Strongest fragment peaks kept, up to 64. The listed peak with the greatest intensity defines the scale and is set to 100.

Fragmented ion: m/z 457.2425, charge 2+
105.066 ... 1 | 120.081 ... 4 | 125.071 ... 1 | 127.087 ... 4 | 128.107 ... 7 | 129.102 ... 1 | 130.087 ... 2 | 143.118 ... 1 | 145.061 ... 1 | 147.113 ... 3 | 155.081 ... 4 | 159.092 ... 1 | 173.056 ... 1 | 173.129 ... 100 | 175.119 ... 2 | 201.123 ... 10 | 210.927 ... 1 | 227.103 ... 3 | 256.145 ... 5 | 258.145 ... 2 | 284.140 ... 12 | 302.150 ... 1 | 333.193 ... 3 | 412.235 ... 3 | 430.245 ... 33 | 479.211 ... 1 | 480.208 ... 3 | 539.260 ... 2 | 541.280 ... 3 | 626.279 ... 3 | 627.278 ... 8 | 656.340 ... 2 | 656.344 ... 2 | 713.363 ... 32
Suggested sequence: SIGPEPWK
Conf.: 99%
Alternatives: none close
PTMs: none
Elemental formula: C43H64N10O12
Monoisotopic mass: 912.4705 Da
Error: -0.1 ppm
Explained intensity: 85%
Bond coverage: 5 of 7
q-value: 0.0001
Source protein: Glycine--tRNA ligase alpha subunit (glyQ, P54380)
Position in protein: 42-49
Organism: Bacillus subtilis
Annotated peaks:
127.087 → internal GP-28
129.102 → y_1-18
130.087 → y_1-17
147.113 → y_1
155.081 → internal GP
159.092 → imm(W)
173.129 → a_2
201.123 → b_2
227.103 → internal PE
256.145 → internal PW-28
258.145 → b_3
284.140 → internal PW
333.193 → y_2
412.235 → y_3-18
430.245 → y_3
541.280 → y_4-18
656.340 → y_5
713.363 → y_6

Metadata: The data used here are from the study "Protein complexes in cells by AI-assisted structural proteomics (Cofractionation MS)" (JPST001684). The sample was prepared from Bacillus subtilis subsp. subtilis str. 168. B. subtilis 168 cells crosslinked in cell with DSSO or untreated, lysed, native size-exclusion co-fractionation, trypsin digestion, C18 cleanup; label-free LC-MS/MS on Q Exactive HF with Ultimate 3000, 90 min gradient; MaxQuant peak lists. Protease: trypsin.